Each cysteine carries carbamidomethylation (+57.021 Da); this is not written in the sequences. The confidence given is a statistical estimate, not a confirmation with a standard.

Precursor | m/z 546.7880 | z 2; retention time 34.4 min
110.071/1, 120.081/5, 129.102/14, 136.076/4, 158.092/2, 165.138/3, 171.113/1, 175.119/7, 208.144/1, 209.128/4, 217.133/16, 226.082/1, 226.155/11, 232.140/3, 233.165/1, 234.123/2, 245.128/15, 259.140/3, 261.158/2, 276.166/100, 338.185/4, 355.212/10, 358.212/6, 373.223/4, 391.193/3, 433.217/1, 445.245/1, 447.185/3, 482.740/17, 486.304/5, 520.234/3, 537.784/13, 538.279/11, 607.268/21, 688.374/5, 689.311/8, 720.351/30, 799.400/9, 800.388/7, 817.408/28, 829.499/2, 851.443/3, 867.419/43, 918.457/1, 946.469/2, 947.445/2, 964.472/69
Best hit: KPFLSEDTR
ID confidence: high, 99%
Mods: none; Monoisotopic mass: 1091.5611 Da; Bonds covered: 8 of 8; Observed mass: 1091.561 Da
What each peak is: immonium F = 120.08, y1-NH3+ = 158.09, y1+ = 175.12, b2-H2O+ = 208.14, b2-NH3+ = 209.13, int PF-CO = 217.13, b2+ = 226.16, int FL-CO = 233.17, int PF = 245.13, y2-NH3+ = 259.14, int FL = 261.16, y2+ = 276.17, b3-H2O+ = 355.21, int PFL = 358.21, b3+ = 373.22, y3+ = 391.19, int PFLS = 445.25, y8++ = 482.74, b4+ = 486.30, y4+ = 520.23, prec-H2O++ = 537.78, prec-NH3++ = 538.28, y5+ = 607.27, int PFLSED = 689.31, y6+ = 720.35, b7-H2O+ = 799.40, b7-NH3+ = 800.39, b7+ = 817.41, y7+ = 867.42, b8+ = 918.46, y8-H2O+ = 946.47, y8-NH3+ = 947.45, y8+ = 964.47

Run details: Sample species: Homo sapiens. Fragment ions were generated by HCD.